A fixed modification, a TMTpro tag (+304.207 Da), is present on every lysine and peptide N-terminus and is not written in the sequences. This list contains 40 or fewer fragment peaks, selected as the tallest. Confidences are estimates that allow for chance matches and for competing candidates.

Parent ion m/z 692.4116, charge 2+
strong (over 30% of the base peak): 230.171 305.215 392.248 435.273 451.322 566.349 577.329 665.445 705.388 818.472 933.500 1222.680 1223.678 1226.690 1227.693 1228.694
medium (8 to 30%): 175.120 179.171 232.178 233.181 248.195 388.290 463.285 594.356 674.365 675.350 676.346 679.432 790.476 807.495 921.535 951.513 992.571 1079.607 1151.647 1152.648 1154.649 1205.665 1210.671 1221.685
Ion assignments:
cleaved tag 305.215
b1 392.248
y1 451.322
b2 463.285
y2 566.349
b3 577.329
y3 679.432
b4 705.388
a5 790.476
y4 807.495
b5 818.472
y5 921.535
b6 933.500
y6 992.571
Putative peptide: SANQLDK (high)
Mass error: +5.2 ppm; Bonds covered: 6 of 6; Protein: Protein MTSS 2 (Mtss2, Q6P9S0); Protein's organism: Mus musculus; Measured neutral mass: 1382.809 Da; Residues whose order the peaks leave open: none

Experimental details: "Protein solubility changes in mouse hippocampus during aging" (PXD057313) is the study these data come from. The sample derives from Mus musculus. The study examines how protein solubility changes in the mouse hippocampus during aging, profiling soluble and insoluble protein fractions. Samples from different ages and fractions were labelled with 18-plex TMT, pooled, and fractionated by basic pH reverse phase chromatography, so each run holds all conditions. Sample conditions: run type: fraction series; material: hippocampus; fraction: 40. Protease for the digest: trypsin. Acquisition: HCD on Orbitrap Exploris 480.